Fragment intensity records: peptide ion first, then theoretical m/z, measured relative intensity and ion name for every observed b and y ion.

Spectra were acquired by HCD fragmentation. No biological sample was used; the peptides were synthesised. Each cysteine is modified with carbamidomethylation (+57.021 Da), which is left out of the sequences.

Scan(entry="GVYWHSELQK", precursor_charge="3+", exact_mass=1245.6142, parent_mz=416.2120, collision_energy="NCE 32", mass=[147.113, 157.097, 259.153, 275.171, 320.160, 322.153, 371.198, 388.255, 464.238, 517.298, 545.769, 604.330, 741.389, 927.468], ab=[0.320, 0.330, 0.020, 0.110, 0.010, 0.530, 0.700, 0.150, 0.330, 0.130, 0.230, 0.670, 1.000, 0.090], annotation=["y1", "b2", "y4^2", "y2", "b3", "b5^2", "y6^2", "y3", "y7^2", "y4", "y8^2", "y5", "y6", "y7"])

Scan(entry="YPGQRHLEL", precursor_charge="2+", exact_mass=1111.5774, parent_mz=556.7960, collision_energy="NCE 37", mass=[132.102, 261.145, 318.145, 370.185, 426.727, 475.264, 491.249, 511.287, 602.305, 667.389, 739.363, 795.447, 852.469, 949.521], ab=[0.080, 0.030, 0.030, 0.130, 0.110, 0.630, 0.070, 0.060, 0.140, 0.080, 0.330, 0.120, 1.000, 0.590], annotation=["y1", "y2", "b3", "b6^2", "b7^2", "y8^2", "b8^2", "y4", "b5", "y5", "b6", "y6", "y7", "y8"])

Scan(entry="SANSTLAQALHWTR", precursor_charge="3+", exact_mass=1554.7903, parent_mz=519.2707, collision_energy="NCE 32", mass=[159.076, 175.119, 273.119, 276.167, 300.156, 356.698, 360.151, 392.217, 456.246, 462.246, 491.764, 548.307, 598.830, 599.305, 642.346, 691.347, 699.368, 712.389, 734.886, 783.426, 911.485, 982.522, 1095.606, 1196.653], ab=[0.790, 0.210, 0.130, 0.220, 0.120, 0.030, 0.050, 0.100, 0.180, 0.550, 0.820, 0.690, 0.440, 1.000, 0.560, 0.280, 0.480, 0.520, 0.040, 0.750, 0.590, 0.710, 0.190, 0.070], annotation=["b2", "y1", "b3", "y2", "y4^2", "y5^2", "b4", "y6^2", "y7^2", "y3", "y8^2", "y9^2", "y10^2", "y4", "y11^2", "b13^2", "y12^2", "y5", "y13^2", "y6", "y7", "y8", "y9", "y10"])

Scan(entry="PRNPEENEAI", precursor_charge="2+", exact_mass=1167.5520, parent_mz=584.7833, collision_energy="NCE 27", mass=[132.102, 203.139, 254.161, 332.182, 362.175, 368.204, 419.196, 483.717, 519.236, 594.299, 723.342, 801.362, 837.385, 915.405, 966.428, 1037.465], ab=[0.170, 0.230, 0.060, 0.020, 0.030, 0.080, 0.200, 1.000, 0.700, 0.140, 0.240, 0.030, 0.190, 0.010, 0.450, 0.290], annotation=["y1", "y2", "b2", "y3", "b6^2", "b3", "b7^2", "b8^2", "b9^2", "b5", "b6", "y7", "b7", "y8", "b8", "b9"])

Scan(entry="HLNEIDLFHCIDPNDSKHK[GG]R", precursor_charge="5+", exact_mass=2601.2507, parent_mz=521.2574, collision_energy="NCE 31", mass=[175.119, 247.622, 251.150, 304.164, 365.193, 365.860, 385.225, 442.738, 494.236, 495.241, 499.760, 540.927, 548.286, 589.950, 605.800, 607.320, 627.644, 640.298, 662.342, 665.987, 703.681, 722.347, 742.357, 754.354, 769.443, 802.880, 810.887, 884.470, 1095.565], ab=[0.140, 0.020, 0.180, 0.020, 0.150, 0.170, 0.110, 0.070, 1.000, 0.240, 0.120, 0.210, 0.820, 0.190, 0.080, 0.050, 0.080, 0.030, 0.060, 0.550, 0.050, 0.100, 0.210, 0.080, 0.060, 0.030, 0.120, 0.070, 0.050], annotation=["y1", "b4^2", "b2", "b5^2", "b3", "y8^3", "y5^2", "y6^2", "b4", "y11^3", "y7^2", "y12^3", "y8^2", "y13^3", "y9^2", "b5", "y14^3", "b10^2", "y10^2", "y15^3", "y16^3", "b6", "y11^2", "b12^2", "y5", "b13^2", "y12^2", "y6", "y8"])

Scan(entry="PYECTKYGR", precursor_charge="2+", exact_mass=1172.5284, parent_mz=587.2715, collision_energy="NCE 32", mass=[175.119, 232.140, 261.123, 390.166, 392.692, 395.204, 457.213, 523.299, 538.745, 550.197, 624.346, 651.244, 779.339, 784.377, 913.420, 942.403, 1076.483], ab=[0.070, 0.100, 0.370, 0.240, 0.100, 0.180, 0.170, 0.130, 0.540, 0.040, 0.220, 0.020, 0.040, 0.530, 1.000, 0.020, 0.590], annotation=["y1", "y2", "b2", "b3", "y6^2", "y3", "y7^2", "y4", "y8^2", "b4", "y5", "b5", "b6", "y6", "y7", "b7", "y8"])

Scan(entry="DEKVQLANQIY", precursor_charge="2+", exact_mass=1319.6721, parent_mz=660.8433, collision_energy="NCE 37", mass=[182.081, 245.077, 295.165, 300.653, 357.195, 373.172, 392.714, 449.735, 472.240, 513.764, 537.267, 600.299, 713.383, 784.420, 898.463, 1026.521], ab=[1.000, 0.330, 0.350, 0.110, 0.250, 0.330, 0.160, 0.170, 0.730, 0.320, 0.090, 0.930, 0.780, 0.610, 0.300, 0.300], annotation=["y1", "b2", "y2", "b5^2", "b6^2", "b3", "b7^2", "b8^2", "b4", "b9^2", "y4", "b5", "b6", "b7", "b8", "b9"])